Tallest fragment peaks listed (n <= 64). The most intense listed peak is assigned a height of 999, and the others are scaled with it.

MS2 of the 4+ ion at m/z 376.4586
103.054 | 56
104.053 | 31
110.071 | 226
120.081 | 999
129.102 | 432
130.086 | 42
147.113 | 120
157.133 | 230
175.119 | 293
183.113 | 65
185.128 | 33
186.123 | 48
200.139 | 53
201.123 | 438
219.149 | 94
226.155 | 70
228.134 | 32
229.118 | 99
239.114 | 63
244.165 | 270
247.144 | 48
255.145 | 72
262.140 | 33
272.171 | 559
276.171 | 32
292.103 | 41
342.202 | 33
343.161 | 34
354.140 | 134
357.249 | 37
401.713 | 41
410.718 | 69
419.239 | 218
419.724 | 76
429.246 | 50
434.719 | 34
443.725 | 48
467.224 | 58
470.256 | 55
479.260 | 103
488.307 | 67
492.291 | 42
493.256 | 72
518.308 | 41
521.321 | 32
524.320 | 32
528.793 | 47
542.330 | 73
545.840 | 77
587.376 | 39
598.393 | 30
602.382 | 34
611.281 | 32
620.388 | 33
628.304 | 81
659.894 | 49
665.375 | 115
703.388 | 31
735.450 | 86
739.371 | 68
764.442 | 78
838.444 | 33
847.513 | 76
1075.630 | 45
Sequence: HTDLSGKVFVFPR
Match confidence: 99%
Elemental formula: C70H107N19O18
Share of listed intensity explained: 59%
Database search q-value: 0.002
Stretches of unproven order: H1-T2, S5-G6
What each peak is: 110.07 [H immonium], 120.08 [F immonium], 175.12 [y1], 183.11 [LS-H2O internal], 186.12 [GK internal], 201.12 [LS internal], 219.15 [VF-CO internal], 229.12 [DL internal], 239.11 [b2], 247.14 [VF internal], 255.15 [y2-NH3], 272.17 [y2], 354.14 [b3], 410.72 [b8-H2O++], 419.24 [y3], 419.72 [b8++], 467.22 [b4], 493.26 [b9++], 518.31 [y4], 611.28 [b6], 665.38 [y5], 739.37 [b7], 764.44 [y6], 838.44 [b8]

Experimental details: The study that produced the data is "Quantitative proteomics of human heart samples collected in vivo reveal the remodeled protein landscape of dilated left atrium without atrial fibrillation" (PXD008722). Organism of origin: Homo sapiens. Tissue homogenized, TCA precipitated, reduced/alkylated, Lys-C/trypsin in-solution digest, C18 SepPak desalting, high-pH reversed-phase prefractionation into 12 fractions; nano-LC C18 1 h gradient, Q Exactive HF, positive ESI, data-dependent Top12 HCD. Experimental condition: material: right atrium biopsy; clinical group: mitral valve regurgitation; fraction: 5. The peptides result from digestion with trypsin. Precursor fragmentation: HCD.